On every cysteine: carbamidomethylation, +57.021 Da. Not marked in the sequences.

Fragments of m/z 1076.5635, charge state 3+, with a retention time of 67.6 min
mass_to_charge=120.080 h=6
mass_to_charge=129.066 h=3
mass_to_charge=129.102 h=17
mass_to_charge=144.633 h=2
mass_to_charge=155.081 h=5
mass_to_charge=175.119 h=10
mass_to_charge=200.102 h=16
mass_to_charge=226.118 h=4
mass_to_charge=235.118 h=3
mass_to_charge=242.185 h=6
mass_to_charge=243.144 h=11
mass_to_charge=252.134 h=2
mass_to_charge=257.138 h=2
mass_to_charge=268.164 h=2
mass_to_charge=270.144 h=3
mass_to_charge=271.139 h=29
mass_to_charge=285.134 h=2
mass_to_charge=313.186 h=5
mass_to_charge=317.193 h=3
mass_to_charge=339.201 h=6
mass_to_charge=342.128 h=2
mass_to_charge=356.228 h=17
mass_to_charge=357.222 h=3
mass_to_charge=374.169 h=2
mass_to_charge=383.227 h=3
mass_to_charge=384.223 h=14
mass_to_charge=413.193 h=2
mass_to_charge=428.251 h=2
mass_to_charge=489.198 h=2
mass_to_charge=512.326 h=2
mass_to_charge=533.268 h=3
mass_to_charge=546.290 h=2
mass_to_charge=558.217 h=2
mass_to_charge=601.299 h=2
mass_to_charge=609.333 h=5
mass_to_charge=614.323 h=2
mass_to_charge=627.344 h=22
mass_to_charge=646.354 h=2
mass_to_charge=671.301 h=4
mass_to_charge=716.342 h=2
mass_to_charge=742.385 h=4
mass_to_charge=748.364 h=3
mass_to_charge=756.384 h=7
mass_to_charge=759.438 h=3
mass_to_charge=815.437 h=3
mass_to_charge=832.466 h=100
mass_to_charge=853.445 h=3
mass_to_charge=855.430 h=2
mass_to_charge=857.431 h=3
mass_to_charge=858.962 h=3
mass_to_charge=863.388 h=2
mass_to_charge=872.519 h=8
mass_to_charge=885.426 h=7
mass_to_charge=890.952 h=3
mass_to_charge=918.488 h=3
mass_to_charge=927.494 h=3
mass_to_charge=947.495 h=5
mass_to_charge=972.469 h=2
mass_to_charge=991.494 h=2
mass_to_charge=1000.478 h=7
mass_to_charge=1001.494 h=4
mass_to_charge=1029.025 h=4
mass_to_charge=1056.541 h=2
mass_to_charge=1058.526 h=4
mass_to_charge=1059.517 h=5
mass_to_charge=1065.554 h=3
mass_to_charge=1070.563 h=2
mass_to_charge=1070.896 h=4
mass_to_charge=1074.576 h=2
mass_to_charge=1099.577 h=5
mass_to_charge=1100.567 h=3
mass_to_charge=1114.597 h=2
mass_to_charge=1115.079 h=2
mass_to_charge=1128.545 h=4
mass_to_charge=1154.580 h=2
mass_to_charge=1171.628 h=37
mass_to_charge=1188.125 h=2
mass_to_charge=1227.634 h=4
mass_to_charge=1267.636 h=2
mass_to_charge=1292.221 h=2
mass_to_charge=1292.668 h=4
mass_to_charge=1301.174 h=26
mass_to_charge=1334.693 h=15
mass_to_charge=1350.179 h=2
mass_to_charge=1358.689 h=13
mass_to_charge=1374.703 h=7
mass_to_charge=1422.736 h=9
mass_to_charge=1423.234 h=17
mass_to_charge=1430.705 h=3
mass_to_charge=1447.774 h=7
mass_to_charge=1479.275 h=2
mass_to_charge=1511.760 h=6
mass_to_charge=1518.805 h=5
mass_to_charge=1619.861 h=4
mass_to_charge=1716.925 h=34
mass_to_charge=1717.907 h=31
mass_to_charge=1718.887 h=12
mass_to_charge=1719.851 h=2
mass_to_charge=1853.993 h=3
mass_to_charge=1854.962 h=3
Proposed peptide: AGAALKDPEFVQFHPTALYPSDILISEAAR, 99%
Modifications: none
Elemental formula: C148H227N37O44
Matched intensity: 63%
Measured neutral mass: 3226.669 Da
Fragment assignments:
120.080,imm. F
129.066,b2+
175.119,y1+
200.102,b3+
235.118,internal HP
242.185,internal LK
243.144,a4+
252.134,internal PTA-H2O
257.138,internal FH-CO
270.144,internal PTA
271.139,b4+
285.134,internal FH
313.186,internal GAAL
317.193,y3+
342.128,internal DPE
356.228,a5+
374.169,internal PEF
383.227,internal PTAL
384.223,b5+
413.193,internal QFH
428.251,y8-NH3++
489.198,internal DPEF
533.268,y5+
546.290,internal PTALY
601.299,internal PEFVQ
609.333,b7-H2O+
614.323,b12++
627.344,b7+
646.354,y6+
748.364,internal PEFVQF
756.384,b14++
759.438,y7+
853.445,b9+
855.430,b16++
858.962,y16++
872.519,y8+
890.952,b17++
918.488,y17-H2O++
927.494,y17++
947.495,b18++
1029.025,b19++
1056.541,y19-NH3++
1070.563,p-H2O+++
1070.896,p-NH3+++
1074.576,y10+
1099.577,b11+
1114.597,y20++
1171.628,y11+
1188.125,y21++
1227.634,b12+
1292.668,y23-NH3++
1301.174,y23++
1334.693,y12+
1350.179,y24-NH3++
1358.689,y24++
1374.703,b13+
1422.736,y25++
1423.234,y25++ 13C
1447.774,y13+
1479.275,y26++
1511.760,b14+
1518.805,y14+
1619.861,y15+
1716.925,y16+
1853.993,y17+

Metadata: Sample conditions: organism: Metallosphaera javensis; material: whole cells; treatment: none (host monoculture). Digestion of the proteins employed trypsin. Spectra were recorded on Orbitrap Exploris 480 using HCD fragmentation.